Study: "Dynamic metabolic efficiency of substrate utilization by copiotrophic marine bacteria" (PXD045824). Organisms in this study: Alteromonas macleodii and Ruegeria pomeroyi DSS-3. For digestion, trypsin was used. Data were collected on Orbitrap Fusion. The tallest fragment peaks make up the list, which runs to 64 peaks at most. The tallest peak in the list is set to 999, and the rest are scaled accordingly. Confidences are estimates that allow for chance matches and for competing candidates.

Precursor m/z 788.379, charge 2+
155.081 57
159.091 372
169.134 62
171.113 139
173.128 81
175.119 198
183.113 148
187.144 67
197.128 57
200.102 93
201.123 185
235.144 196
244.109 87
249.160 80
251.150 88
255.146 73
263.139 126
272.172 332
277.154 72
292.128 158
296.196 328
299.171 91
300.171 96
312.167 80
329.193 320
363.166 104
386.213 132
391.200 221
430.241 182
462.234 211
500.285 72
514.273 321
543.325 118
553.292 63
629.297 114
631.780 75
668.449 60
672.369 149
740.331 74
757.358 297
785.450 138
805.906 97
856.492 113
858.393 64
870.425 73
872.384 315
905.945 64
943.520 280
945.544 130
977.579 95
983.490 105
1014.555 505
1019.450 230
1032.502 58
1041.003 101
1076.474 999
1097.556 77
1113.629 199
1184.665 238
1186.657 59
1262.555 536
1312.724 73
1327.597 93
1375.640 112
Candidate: VTIWGFDQDQNPR (confident)
Chemical formula: C70H102N20O22
Calculated monoisotopic mass: 1574.7478 Da
From protein: ABC transporter, ATP-binding protein (SPO3847, Q5LLS4)
Location: 68-80
Species: Ruegeria pomeroyi
Residues whose order the peaks leave open: V1-T2
Annotation:
imm(W)	159.091
a2	173.128
y1	175.119
b2-H2O	183.113
b2	201.123
int WG	244.109
y2-NH3	255.146
y2	272.172
b3-H2O	296.196
int IW	300.171
y3	386.213
b4	500.285
y4	514.273
y5	629.297
y10 2+	631.780
y6-NH3	740.331
y6	757.358
y7	872.384
y8	1019.450
y9	1076.474
y10	1262.555
y11	1375.640